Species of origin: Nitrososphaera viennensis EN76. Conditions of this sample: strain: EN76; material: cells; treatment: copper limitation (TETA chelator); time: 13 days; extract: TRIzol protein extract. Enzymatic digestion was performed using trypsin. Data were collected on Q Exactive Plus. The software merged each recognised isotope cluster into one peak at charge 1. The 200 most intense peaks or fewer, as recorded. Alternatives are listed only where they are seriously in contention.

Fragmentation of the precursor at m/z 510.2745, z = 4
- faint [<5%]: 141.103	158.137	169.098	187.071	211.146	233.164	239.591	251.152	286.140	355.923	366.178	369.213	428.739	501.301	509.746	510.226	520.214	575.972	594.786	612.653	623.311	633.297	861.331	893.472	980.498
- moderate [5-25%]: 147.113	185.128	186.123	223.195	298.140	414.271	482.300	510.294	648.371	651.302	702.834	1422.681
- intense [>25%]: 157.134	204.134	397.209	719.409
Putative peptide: AIEGVDHIIFSHAFSPIGK [high]
Modified residues: none
Calculated mass: 2037.0684 Da
Precursor mass error: +0.3 ppm
Matched intensity: 64%
Bond coverage: 8 of 18
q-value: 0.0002
Protein: Luciferase-like monooxygenase family protein (NVIE_023720, A0A060HU45)
Location: 281-299
Taxon: Nitrososphaera viennensis
Measured neutral mass: 2037.069 Da
Fragment ions: 147.113 [y1]; 157.134 [a2]; 158.137 [a2 isotope]; 185.128 [b2]; 186.123 [y2-H2O]; 187.071 [internal EG]; 204.134 [y2]; 211.146 [internal PI]; 251.152 [y5++]; 286.140 [internal EGV]; 366.178 [internal DHI]; 414.271 [y4]; 428.739 [y8++]; 501.301 [y5]; 648.371 [y6]; 719.409 [y7]